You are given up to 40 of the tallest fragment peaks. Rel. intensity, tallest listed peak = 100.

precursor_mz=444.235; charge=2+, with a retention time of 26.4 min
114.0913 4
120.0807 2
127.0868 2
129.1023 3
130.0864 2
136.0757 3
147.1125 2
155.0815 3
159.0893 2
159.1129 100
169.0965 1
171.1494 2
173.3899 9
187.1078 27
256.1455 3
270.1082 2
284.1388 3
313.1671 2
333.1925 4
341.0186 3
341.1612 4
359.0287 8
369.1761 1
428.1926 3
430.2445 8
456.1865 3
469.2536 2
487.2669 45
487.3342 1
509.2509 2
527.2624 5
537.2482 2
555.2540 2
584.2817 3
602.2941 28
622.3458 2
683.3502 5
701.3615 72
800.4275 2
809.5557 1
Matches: {"SVVDGPWK": 0.99}
Formula: C41H62N10O12; Monoisotopic mass: 886.4549 Da; Explained intensity: 87%; Residues the ladder does not order: none
Peak labels: 127.0868 [int(GP-CO)], 129.1023 [y1-H2O], 130.0864 [y1-NH3], 147.1125 [y1], 155.0815 [int(GP)], 159.0893 [imm(W)], 159.1129 [a2], 169.0965 [b2-H2O], 187.1078 [b2], 256.1455 [int(PW-CO)], 270.1082 [int(DGP)], 284.1388 [int(PW)], 333.1925 [y2], 341.1612 [int(GPW)], 369.1761 [int(VDGP)], 430.2445 [y3], 456.1865 [int(DGPW)], 469.2536 [y4-H2O], 487.2669 [y4], 584.2817 [y5-H2O], 602.2941 [y5], 683.3502 [y6-H2O], 701.3615 [y6], 800.4275 [y7]

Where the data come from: The material is from Ferrimicrobium acidiphilum DSM 19497. Enzymatic digestion was performed using trypsin. Fragmentation was carried out by HCD, with Orbitrap Fusion as the instrument.